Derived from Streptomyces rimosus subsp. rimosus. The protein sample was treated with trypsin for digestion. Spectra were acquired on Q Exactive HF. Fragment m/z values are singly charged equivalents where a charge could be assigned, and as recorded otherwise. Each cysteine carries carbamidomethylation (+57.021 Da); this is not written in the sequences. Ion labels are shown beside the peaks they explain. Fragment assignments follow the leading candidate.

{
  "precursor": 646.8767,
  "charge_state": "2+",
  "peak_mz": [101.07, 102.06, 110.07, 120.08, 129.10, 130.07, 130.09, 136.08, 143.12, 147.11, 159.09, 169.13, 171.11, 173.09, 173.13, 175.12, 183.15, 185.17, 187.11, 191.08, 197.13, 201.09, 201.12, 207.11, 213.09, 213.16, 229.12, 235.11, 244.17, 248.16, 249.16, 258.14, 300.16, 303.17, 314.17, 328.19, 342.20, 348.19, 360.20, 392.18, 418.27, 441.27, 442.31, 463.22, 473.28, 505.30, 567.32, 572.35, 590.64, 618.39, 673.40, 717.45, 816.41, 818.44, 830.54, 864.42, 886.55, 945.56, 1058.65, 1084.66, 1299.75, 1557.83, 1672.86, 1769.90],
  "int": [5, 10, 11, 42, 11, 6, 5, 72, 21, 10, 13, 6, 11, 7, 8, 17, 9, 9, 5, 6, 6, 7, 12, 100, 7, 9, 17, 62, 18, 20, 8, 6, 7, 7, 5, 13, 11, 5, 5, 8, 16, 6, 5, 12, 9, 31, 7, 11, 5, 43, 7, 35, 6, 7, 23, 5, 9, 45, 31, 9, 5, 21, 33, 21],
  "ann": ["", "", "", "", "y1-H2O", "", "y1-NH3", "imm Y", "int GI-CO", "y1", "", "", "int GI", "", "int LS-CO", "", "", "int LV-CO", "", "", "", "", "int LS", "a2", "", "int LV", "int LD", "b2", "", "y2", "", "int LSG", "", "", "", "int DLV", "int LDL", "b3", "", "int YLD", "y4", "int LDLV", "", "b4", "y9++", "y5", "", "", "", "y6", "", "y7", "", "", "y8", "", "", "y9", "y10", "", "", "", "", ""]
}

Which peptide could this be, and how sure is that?
- AYLDLVLSGITK - firm, 99%

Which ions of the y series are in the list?
y1, y2, y4, y5, y6, y7, y8, y9 and y10.

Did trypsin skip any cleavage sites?
There are none.

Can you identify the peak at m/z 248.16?
The signal at m/z 248.16 corresponds to y2, namely the last 2 residues (TK), charge 1+.

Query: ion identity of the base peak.
m/z 207.11 is assigned as a2, that is, the first 2 residues (AY), charge 1+, minus CO.